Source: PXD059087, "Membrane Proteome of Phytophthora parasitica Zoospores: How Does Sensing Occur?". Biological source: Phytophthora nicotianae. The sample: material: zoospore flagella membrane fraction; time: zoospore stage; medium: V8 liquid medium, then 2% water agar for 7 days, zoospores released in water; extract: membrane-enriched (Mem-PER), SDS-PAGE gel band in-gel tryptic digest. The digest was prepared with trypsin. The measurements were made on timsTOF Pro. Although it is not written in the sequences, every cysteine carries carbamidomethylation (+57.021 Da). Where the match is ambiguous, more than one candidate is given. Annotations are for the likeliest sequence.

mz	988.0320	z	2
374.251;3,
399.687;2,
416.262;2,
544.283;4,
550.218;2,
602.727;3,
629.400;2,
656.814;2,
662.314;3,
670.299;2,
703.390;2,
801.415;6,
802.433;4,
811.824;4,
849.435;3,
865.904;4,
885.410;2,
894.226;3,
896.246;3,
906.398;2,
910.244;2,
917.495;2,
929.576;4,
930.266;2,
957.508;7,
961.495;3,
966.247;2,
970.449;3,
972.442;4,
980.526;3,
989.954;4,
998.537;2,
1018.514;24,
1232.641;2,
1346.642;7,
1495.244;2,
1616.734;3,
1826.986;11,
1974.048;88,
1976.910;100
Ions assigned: y3 416.262, y8 961.495, y9 1018.514, y12 1346.642, y15^2 801.415, b3 374.251, b6 629.400, y16-NH3^2 849.435
Proposed peptide: IFLVGVDNVGSAQMQQIR
Confidence in the match: fairly high
Not ruled out: -
Mods: none; Elemental formula: C86H143N25O26S; Theoretical neutral mass: 1974.0357 Da; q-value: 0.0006; Stretches of unproven order: I1-L3, V4-V6, D7-V9, S11-Q15, Q16-R18